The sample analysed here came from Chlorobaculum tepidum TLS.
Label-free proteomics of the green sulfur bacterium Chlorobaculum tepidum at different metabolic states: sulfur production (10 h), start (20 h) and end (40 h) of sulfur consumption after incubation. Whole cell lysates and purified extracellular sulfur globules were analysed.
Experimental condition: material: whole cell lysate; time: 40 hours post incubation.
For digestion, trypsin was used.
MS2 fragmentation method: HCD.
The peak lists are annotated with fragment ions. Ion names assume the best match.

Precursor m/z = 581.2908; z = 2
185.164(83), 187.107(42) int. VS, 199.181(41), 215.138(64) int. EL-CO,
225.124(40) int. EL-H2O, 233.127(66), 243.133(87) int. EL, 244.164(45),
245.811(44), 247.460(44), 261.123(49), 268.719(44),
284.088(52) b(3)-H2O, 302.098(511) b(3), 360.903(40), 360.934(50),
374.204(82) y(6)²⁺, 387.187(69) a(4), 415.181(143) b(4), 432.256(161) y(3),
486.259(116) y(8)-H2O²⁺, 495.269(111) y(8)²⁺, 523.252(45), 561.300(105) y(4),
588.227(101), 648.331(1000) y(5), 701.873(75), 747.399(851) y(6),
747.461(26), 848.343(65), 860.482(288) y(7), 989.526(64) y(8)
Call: GDELVSEKER
Conf.: 0.99
Error: -0.2 ppm | Protein: Sulfate adenylyltransferase (sat, Q8KE30) | Residues: 20-29 | Specificity: one end was not made by the enzyme | Stretches of unproven order: G1-D2, K8-R10